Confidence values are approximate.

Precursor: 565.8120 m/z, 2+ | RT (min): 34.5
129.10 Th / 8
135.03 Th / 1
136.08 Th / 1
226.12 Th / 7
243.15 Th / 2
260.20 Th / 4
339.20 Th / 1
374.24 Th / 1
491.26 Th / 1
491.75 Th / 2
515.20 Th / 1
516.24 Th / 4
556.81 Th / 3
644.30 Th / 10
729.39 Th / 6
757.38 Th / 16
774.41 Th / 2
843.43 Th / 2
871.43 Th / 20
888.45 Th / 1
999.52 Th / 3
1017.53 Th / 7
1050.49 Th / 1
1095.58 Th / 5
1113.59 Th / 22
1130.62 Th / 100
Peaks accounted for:
* 260.20 = y(2)
* 374.24 = y(3)
* 491.26 = b(8)-H2O^2
* 491.75 = b(8)-NH3^2
* 516.24 = b(4)
* 556.81 = precursor-H2O^2
* 644.30 = b(5)
* 729.39 = a(6)
* 757.38 = b(6)
* 843.43 = a(7)
* 871.43 = b(7)
* 999.52 = b(8)
* 1130.62 = precursor
Possible peptides:
1) RETEQLNKL, 99%
Theoretical neutral mass: 1129.6091 Da; Mass error: +0.3 ppm; Source protein: Dedicator of cytokinesis protein 11 (DOCK11, Q5JSL3); Position in protein: 320-328; Taxon: Homo sapiens; Precursor neutral mass: 1129.609 Da; Order taken from the database: R1-E4

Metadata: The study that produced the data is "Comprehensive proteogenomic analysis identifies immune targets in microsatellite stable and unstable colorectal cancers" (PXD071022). The biological material was derived from Homo sapiens. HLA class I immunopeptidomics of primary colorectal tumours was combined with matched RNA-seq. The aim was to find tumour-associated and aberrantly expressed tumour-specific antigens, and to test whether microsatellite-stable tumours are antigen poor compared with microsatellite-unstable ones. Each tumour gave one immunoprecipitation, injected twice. Recorded for this sample: material: primary tumor tissue (colon); clinical group: colorectal adenocarcinoma; extract: HLA class I peptides (W6/32 immunoprecipitation). Take into account that no protease digestion was applied to these peptides. Mass spectrometer used: Orbitrap Ascend.